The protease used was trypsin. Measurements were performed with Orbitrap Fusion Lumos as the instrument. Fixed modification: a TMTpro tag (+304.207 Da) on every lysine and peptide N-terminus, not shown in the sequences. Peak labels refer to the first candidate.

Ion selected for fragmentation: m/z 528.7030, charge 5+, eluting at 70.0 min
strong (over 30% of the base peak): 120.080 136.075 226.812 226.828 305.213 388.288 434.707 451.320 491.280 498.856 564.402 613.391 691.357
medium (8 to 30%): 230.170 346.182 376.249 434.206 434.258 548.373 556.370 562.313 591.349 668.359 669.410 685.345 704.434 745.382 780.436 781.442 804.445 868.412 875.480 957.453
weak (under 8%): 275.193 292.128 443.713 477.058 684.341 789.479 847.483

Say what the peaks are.
451.320 y1
564.402 y2
498.856 y3++
556.370 y4++
613.391 y5++
434.258 b1
491.280 b2
562.313 b3
691.357 b4
804.445 b5
875.480 b6
847.483 a6
292.128 YQ internal
120.080 Imm-F
136.075 Imm-Y
305.213 cleaved tag

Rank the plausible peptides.
EGAELAFTYQNDKLK (99%)

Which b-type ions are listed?
b1, b2, b3, b4, b5 and b6.

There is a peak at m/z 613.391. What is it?
Peak m/z 613.391 -> y5++: the last 5 residues (NDKLK), charge 2+.

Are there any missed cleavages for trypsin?
Yes: after K13 (1 in all).

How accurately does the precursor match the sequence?
Calc. m/z 528.7030, error -0.1 ppm.